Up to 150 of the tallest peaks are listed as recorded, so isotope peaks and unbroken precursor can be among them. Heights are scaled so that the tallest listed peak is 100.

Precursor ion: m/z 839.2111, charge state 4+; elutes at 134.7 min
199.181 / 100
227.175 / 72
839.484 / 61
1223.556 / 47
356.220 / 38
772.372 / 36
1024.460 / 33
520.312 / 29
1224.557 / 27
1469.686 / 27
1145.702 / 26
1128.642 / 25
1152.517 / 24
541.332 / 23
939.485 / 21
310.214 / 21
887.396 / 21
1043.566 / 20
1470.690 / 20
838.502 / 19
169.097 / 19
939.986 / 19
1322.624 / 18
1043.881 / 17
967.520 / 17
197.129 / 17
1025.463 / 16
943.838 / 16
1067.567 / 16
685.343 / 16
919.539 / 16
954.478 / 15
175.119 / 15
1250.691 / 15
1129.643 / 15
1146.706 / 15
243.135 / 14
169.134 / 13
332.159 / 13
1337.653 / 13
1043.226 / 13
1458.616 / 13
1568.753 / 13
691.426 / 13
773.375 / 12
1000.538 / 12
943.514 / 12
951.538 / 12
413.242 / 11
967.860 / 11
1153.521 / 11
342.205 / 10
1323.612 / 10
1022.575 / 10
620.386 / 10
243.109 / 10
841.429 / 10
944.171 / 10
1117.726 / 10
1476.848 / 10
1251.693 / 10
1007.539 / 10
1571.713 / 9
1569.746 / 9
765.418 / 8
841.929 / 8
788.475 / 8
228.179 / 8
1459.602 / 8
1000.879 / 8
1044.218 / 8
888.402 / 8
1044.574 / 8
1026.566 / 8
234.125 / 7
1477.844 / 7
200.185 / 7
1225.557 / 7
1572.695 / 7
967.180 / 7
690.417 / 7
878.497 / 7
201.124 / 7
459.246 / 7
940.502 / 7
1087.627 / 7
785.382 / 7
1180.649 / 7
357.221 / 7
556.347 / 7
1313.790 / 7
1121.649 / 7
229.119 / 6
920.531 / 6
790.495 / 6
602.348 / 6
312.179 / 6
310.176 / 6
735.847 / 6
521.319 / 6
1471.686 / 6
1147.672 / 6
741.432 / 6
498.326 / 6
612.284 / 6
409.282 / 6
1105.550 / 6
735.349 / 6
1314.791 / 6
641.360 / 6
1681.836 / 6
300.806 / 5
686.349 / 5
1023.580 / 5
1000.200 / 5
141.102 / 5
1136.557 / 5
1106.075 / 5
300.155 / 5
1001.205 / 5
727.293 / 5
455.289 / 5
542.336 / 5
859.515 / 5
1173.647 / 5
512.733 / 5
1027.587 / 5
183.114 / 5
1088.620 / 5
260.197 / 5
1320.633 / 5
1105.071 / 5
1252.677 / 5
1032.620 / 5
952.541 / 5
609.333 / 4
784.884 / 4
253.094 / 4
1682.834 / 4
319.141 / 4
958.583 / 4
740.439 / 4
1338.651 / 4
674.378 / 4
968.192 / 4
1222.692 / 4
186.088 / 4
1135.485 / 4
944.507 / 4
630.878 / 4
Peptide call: LLEVAPARPVVPAYPVLVFVAQHDSPEFHR, very strong
Modified residues: none | Molecular formula: C158H241N41O40 | Precursor error: +2.0 ppm | Share of listed intensity explained: 62% | Bond coverage: 21 of 29 | Order taken from the database: P6-R8, P9-V11, P12-A13, P15-V16, P26-E27
Fragment assignments:
m/z 141.102: internal AP-28
m/z 169.097: internal AP
m/z 169.134: internal PV-28
m/z 175.119: y1
m/z 197.129: internal PV
m/z 199.181: a2
m/z 200.185: a2 iso1
m/z 227.175: b2
m/z 228.179: b2 iso1
m/z 229.119: y5^3
m/z 243.135: internal LE
m/z 253.094: internal HD
m/z 300.155: internal EVA
m/z 310.214: internal PVL
m/z 312.179: y2
m/z 332.159: internal PAY
m/z 342.205: internal LEV
m/z 356.220: b3
m/z 357.221: b3 iso1
m/z 409.282: internal PVLV
m/z 413.242: internal LEVA
m/z 455.289: b4
m/z 459.246: y3
m/z 512.733: y8^2
m/z 521.319: internal PARPV
m/z 556.347: internal PVLVF
m/z 612.284: y10^2
m/z 620.386: internal PARPVV
m/z 685.343: y5
m/z 686.349: y5 iso1
m/z 735.349: y12^2
m/z 735.847: y12^2 iso1
m/z 772.372: y6
m/z 773.375: y6 iso1
m/z 784.884: y13^2
m/z 785.382: y13^2 iso1
m/z 841.429: y14^2
m/z 841.929: y14^2 iso1
m/z 887.396: y7
m/z 888.402: y7 iso1
m/z 939.485: y16^2
m/z 939.986: y16^2 iso1
m/z 943.514: y25^3
m/z 967.180: y26^3
m/z 967.520: y26^3 iso1
m/z 967.860: y26^3 iso2
m/z 968.192: y26^3 iso3
m/z 1000.200: y27^3
m/z 1000.538: y27^3 iso1
m/z 1000.879: y27^3 iso2
m/z 1001.205: y27^3 iso3
m/z 1024.460: y8
m/z 1025.463: y8 iso1
m/z 1043.226: y28^3
m/z 1043.566: y28^3 iso1
m/z 1105.071: y19^2
m/z 1135.485: y9-17
m/z 1145.702: b11
m/z 1146.706: b11 iso1
m/z 1152.517: y9
m/z 1153.521: y9 iso1
m/z 1223.556: y10
m/z 1224.557: y10 iso1
m/z 1225.557: y10 iso2
m/z 1252.677: y22^2
m/z 1313.790: b13
m/z 1314.791: b13 iso1
m/z 1322.624: y11
m/z 1469.686: y12
m/z 1470.690: y12 iso1
m/z 1471.686: y12 iso2
m/z 1476.848: b14
m/z 1477.844: b14 iso1
m/z 1568.753: y13
m/z 1569.746: y13 iso1
m/z 1681.836: y14
m/z 1682.834: y14 iso1

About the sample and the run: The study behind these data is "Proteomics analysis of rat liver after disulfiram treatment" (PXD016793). Sampled organism(s): Rattus norvegicus. Sample conditions: strain: Sprague-Dawley; material: liver; treatment: none (standard diet alone); dose: 0 mg/kg body weight; medium: standard diet; time: 12 weeks. Digestion was done with trypsin. Fragmentation: HCD; instrument: Q Exactive.